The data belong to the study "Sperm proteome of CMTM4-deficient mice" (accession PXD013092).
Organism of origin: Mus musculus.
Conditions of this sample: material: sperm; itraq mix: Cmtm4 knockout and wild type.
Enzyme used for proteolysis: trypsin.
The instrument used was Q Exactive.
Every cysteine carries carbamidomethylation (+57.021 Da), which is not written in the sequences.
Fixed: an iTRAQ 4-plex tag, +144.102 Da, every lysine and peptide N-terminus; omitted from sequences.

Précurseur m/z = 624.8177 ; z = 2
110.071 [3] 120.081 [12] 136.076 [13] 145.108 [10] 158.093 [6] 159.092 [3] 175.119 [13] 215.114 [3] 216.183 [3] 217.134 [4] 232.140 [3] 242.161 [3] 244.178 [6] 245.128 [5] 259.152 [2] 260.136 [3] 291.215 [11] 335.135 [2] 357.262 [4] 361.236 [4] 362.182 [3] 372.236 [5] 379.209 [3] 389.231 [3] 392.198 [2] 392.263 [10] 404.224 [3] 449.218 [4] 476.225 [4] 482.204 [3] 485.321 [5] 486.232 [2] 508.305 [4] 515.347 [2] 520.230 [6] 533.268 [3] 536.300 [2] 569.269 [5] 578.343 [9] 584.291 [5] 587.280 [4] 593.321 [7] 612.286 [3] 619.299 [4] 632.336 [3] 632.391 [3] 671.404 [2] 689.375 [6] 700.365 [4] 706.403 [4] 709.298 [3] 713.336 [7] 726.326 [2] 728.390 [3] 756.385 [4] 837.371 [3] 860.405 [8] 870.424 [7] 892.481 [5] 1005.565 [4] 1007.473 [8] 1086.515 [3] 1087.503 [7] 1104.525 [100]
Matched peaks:
175.119 → y1 +R
232.140 → y2 +G
379.209 → y3 +F
713.336 → y6 +GYN
860.405 → y7 +F
1007.473 → y8 +F
242.161 → b1 +P
389.231 → b2 +F
536.300 → b3 +F
593.321 → b4 +G
756.385 → b5 +Y
870.424 → b6 +N
158.093 → y1-17
215.114 → y2-17
362.182 → y3-17
476.225 → y4-17
361.236 → a2
508.305 → a3
728.390 → a5
335.135 → int(GYN)
482.204 → int(FGYN)
120.081 → immonium F
136.076 → immonium Y
145.108 → tag ion
Candidate peptides:
1. PFFGYNFGR (0.99)
Modifications: only the fixed ones | Monoisotopic mass: 1247.6209 Da | Matched intensity: 34% | Bonds covered: 8 of 8 | Protein match: Phosphoenolpyruvate carboxykinase [GTP], mitochondrial (Pck2, Q8BH04) | Protein positions: 502-510 | Species: Mus musculus | Neutral mass: 1247.621 Da | Order taken from the database: none